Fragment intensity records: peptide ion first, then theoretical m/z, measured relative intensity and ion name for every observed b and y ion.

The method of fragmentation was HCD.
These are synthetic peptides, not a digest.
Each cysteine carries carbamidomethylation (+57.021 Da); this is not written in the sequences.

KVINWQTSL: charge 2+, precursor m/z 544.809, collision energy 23
132.10, 45.2 "y1"
219.13, 100.0 "y2"
228.17, 6.7 "b2"
320.18, 37.1 "y3"
321.19, 5.5 "b5++"
341.25, 45.2 "b3"
385.22, 16.6 "b6++"
435.75, 19.3 "b7++"
448.24, 29.4 "y4"
455.30, 15.0 "b4"
479.26, 11.7 "b8++"
634.32, 12.2 "y5"
641.38, 30.3 "b5"
748.36, 22.2 "y6"
769.44, 60.3 "b6"
861.45, 7.7 "y7"
870.48, 95.9 "b7"
957.52, 54.1 "b8"

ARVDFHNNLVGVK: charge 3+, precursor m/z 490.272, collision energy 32
147.11, 27.2 "y1"
228.15, 1.4 "b2"
246.18, 4.3 "y2"
303.20, 14.0 "y3"
327.21, 1.4 "b3"
363.69, 14.5 "b6++"
402.27, 9.1 "y4"
420.71, 25.4 "b7++"
440.75, 12.6 "y8++"
442.24, 57.0 "b4"
477.73, 100.0 "b8++"
514.29, 11.6 "y9++"
515.36, 4.9 "y5"
534.27, 41.3 "b9++"
571.80, 1.0 "y10++"
583.81, 6.7 "b10++"
589.31, 32.4 "b5"
612.32, 20.4 "b11++"
621.34, 2.0 "y11++"
629.40, 8.0 "y6"
661.85, 2.1 "b12++"
699.39, 0.9 "y12++"
726.37, 8.9 "b6"
743.44, 19.2 "y7"
840.41, 1.6 "b7"
880.50, 1.3 "y8"
954.45, 1.8 "b8"
1067.54, 0.6 "b9"
1223.63, 1.3 "b11"

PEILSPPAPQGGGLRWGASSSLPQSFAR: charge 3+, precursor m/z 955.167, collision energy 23
175.12, 2.5 "y1"
227.10, 16.2 "b2"
340.19, 23.4 "b3"
453.27, 14.6 "b4"
540.30, 33.5 "b5"
637.36, 3.5 "b6"
705.37, 2.3 "y6"
775.40, 39.0 "y14++"
805.45, 3.1 "b8"
1030.03, 9.0 "y20++"
1114.07, 8.1 "y22++"
1162.60, 100.0 "y23++"
1206.11, 36.5 "y24++"
1207.61, 6.4 "y12"
1262.66, 14.1 "y25++"
1319.20, 6.6 "y26++"

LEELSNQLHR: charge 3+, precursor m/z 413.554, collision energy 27
156.59, 0.8 "y2++"
175.12, 45.8 "y1"
213.13, 1.0 "y3++"
243.13, 78.8 "b2"
277.16, 0.8 "y4++"
312.18, 67.8 "y2"
334.19, 15.0 "y5++"
372.18, 17.7 "b3"
377.70, 60.1 "y6++"
425.26, 48.2 "y3"
434.24, 55.2 "y7++"
485.26, 3.8 "b4"
498.76, 65.7 "y8++"
553.32, 28.1 "y4"
563.29, 54.4 "y9++"
667.36, 35.9 "y5"
754.40, 100.0 "y6"
814.39, 2.1 "b7"
867.48, 22.9 "y7"

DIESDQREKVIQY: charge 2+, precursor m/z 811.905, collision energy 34
182.08, 26.1 "y1"
229.12, 100.0 "b2"
310.14, 40.1 "y2"
358.16, 26.5 "b3"
423.22, 6.1 "y3"
445.19, 5.8 "b4"
487.21, 3.3 "b8++"
532.30, 6.0 "y8++"
551.26, 4.9 "b9++"
560.22, 3.0 "b5"
589.81, 1.8 "y9++"
600.80, 49.4 "b10++"
633.33, 5.2 "y10++"
650.39, 2.2 "y5"
657.34, 15.7 "b11++"
688.28, 0.9 "b6"
697.85, 3.5 "y11++"
721.37, 5.0 "b12++"
779.43, 1.0 "y6"
844.38, 8.8 "b7"
935.53, 3.6 "y7"
973.42, 15.5 "b8"
1063.59, 14.7 "y8"
1101.52, 43.7 "b9"
1178.62, 6.2 "y9"
1200.59, 36.1 "b10"
1265.65, 13.9 "y10"
1313.67, 22.3 "b11"
1394.69, 13.5 "y11"
1441.73, 0.8 "b12"

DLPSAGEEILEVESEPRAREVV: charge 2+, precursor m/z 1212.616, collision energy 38
229.12, 16.1 "b2"
326.17, 10.2 "b3"
413.20, 5.1 "b4"
502.30, 7.1 "y4"
573.34, 19.2 "y5"
635.84, 28.2 "y11++"
756.90, 7.1 "y13++"
799.35, 14.9 "b8"
813.45, 26.5 "y14++"
826.49, 82.4 "y7"
877.97, 26.4 "y15++"
912.43, 8.1 "b9"
926.45, 20.0 "b17++"
971.00, 6.3 "y17++"
1006.52, 10.4 "y18++"
1025.52, 21.8 "b10"
1042.56, 17.0 "y9"
1098.56, 53.3 "y20++"
1104.54, 10.3 "b20++"
1155.10, 100.0 "y21++"
1171.61, 8.6 "y10"
1253.63, 16.0 "b12"
1270.68, 7.8 "y11"
1382.67, 11.9 "b13"

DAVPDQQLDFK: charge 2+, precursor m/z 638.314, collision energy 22
147.11, 1.9 "y1"
187.07, 28.0 "b2"
286.14, 28.5 "b3"
294.18, 5.0 "y2"
383.19, 0.2 "b4"
409.21, 1.9 "y3"
495.75, 100.0 "y8++"
522.29, 1.1 "y4"
545.28, 11.7 "y9++"
626.28, 0.2 "b6"
650.35, 1.2 "y5"
778.41, 1.7 "y6"
867.42, 0.3 "b8"
893.44, 1.9 "y7"
982.45, 0.2 "b9"
990.49, 82.3 "y8"
1089.56, 0.8 "y9"

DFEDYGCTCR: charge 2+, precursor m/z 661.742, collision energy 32
175.12, 9.0 "y1"
263.10, 46.9 "b2"
327.13, 0.3 "y5++"
335.15, 8.9 "y2"
392.15, 13.9 "b3"
408.66, 3.5 "y6++"
436.20, 17.9 "y3"
507.17, 10.5 "b4"
596.23, 19.2 "y4"
653.25, 100.0 "y5"
670.24, 0.7 "b5"
727.26, 0.4 "b6"
816.31, 71.1 "y6"
931.34, 70.5 "y7"
1060.38, 47.6 "y8"

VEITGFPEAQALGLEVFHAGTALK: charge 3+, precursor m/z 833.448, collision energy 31
147.11, 11.4 "y1"
229.12, 88.6 "b2"
260.20, 4.2 "y2"
342.20, 15.3 "b3"
443.25, 7.0 "b4"
489.30, 7.4 "y5"
560.34, 22.2 "y6"
647.34, 9.2 "b6"
678.39, 6.7 "y13++"
697.40, 12.6 "y7"
813.45, 14.0 "y16++"
844.47, 14.7 "y8"
926.50, 100.0 "y18++"
943.54, 10.6 "y9"
1000.04, 15.4 "y19++"
1028.55, 17.8 "y20++"
1072.58, 15.7 "y10"
1079.07, 17.8 "y21++"
1135.61, 4.4 "y22++"
1185.66, 4.7 "y11"
1242.68, 29.8 "y12"
1355.77, 13.4 "y13"
1426.81, 12.6 "y14"

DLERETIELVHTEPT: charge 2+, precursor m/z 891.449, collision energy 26
120.07, 1.3 "y1"
217.12, 15.6 "y2"
229.12, 0.3 "b2"
346.16, 2.2 "y3"
447.21, 1.1 "y4"
493.74, 0.9 "b8++"
514.26, 0.6 "b4"
550.29, 1.6 "b9++"
584.27, 16.3 "y5"
599.82, 0.9 "b10++"
643.30, 0.6 "b5"
668.35, 19.6 "b11++"
683.34, 3.1 "y6"
712.87, 1.4 "y12++"
718.87, 21.2 "b12++"
744.35, 0.7 "b6"
777.39, 0.3 "y13++"
783.39, 100.0 "b13++"
796.42, 2.1 "y7"
831.92, 7.7 "b14++"
833.94, 5.2 "y14++"
857.44, 2.8 "b7"
925.46, 1.3 "y8"
986.48, 4.1 "b8"
1099.56, 6.2 "b9"
1139.59, 0.3 "y10"
1198.63, 17.1 "b10"
1268.64, 0.3 "y11"
1335.69, 2.2 "b11"
1436.74, 0.4 "b12"

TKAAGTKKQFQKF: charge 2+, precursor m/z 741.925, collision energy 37
230.15, 100.0 "b2"
294.18, 81.6 "y2"
301.19, 55.4 "b3"
569.31, 18.6 "y4"
591.84, 20.3 "y10++"
627.35, 18.0 "y11++"
659.39, 19.8 "b12++"
691.40, 18.4 "y12++"
825.46, 21.0 "y6"
1061.61, 15.9 "b10"
1111.63, 36.7 "y9"
1182.66, 25.3 "y10"
1189.67, 18.0 "b11"
1253.70, 39.5 "y11"

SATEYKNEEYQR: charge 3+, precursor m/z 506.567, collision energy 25
159.08, 19.7 "b2"
175.12, 3.1 "y1"
233.62, 1.0 "y3++"
260.12, 3.8 "b3"
303.18, 2.3 "y2"
462.21, 0.7 "b8++"
466.24, 10.8 "y3"
483.74, 6.2 "y7++"
565.27, 37.3 "y8++"
595.28, 6.6 "y4"
629.79, 21.2 "y9++"
672.29, 3.3 "b11++"
680.31, 100.0 "y10++"
680.33, 100.0 "b6"
715.83, 6.8 "y11++"
724.33, 3.4 "y5"
838.37, 7.2 "y6"
923.41, 0.6 "b8"
966.46, 1.8 "y7"
1129.53, 2.1 "y8"